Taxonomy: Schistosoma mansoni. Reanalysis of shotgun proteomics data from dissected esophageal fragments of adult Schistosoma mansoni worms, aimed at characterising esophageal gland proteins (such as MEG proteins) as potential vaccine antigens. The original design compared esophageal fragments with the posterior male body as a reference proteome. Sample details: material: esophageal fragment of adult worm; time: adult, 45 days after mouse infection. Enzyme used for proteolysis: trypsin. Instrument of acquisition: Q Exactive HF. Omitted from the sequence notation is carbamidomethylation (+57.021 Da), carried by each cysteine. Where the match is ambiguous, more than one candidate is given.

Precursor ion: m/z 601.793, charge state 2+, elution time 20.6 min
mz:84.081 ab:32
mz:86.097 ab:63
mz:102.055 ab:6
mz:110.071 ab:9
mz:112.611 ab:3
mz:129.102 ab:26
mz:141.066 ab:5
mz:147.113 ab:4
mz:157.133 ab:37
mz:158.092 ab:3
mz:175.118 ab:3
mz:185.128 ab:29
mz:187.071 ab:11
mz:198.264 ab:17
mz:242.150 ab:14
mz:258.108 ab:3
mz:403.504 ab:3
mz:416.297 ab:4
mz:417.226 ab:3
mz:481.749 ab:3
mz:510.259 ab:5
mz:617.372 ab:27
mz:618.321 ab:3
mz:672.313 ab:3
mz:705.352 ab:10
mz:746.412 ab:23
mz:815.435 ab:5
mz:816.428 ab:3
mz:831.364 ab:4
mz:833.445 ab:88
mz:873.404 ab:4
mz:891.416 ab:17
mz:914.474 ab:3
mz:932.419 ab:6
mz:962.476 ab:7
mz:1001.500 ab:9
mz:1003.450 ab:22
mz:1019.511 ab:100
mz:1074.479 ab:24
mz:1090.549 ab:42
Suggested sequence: KAATSYYNER
Probability: 0.90
Monoisotopic mass: 1201.5728 Da
Share of listed intensity explained: 15%
Bond coverage: 5 of 9
Measured neutral mass: 1201.571 Da
Order not shown by the fragments: S5-E9
Identified fragments:
mz:84.081 ab:32 <immonium K-NH3>
mz:86.097 ab:63 <?>
mz:102.055 ab:6 <immonium E>
mz:110.071 ab:9 <?>
mz:112.611 ab:3 <?>
mz:129.102 ab:26 <?>
mz:141.066 ab:5 <?>
mz:147.113 ab:4 <?>
mz:157.133 ab:37 <?>
mz:158.092 ab:3 <y1-NH3>
mz:175.118 ab:3 <y1>
mz:185.128 ab:29 <?>
mz:187.071 ab:11 <?>
mz:198.264 ab:17 <?>
mz:242.150 ab:14 <?>
mz:258.108 ab:3 <?>
mz:403.504 ab:3 <?>
mz:416.297 ab:4 <?>
mz:417.226 ab:3 <?>
mz:481.749 ab:3 <?>
mz:510.259 ab:5 <?>
mz:617.372 ab:27 <?>
mz:618.321 ab:3 <?>
mz:672.313 ab:3 <?>
mz:705.352 ab:10 <?>
mz:746.412 ab:23 <?>
mz:815.435 ab:5 <?>
mz:816.428 ab:3 <?>
mz:831.364 ab:4 <y6>
mz:833.445 ab:88 <?>
mz:873.404 ab:4 <?>
mz:891.416 ab:17 <?>
mz:914.474 ab:3 <?>
mz:932.419 ab:6 <y7>
mz:962.476 ab:7 <?>
mz:1001.500 ab:9 <?>
mz:1003.450 ab:22 <y8>
mz:1019.511 ab:100 <?>
mz:1074.479 ab:24 <y9>
mz:1090.549 ab:42 <?>
Probable second peptide in the scan: LAGESESNLRK, charge 2, m/z 602.32; its peaks: y1 147.11, b2 185.13, b3 242.15, y3 416.30, y5 617.37, y6 746.41, y7 833.45, y9 1019.51, y10 1090.55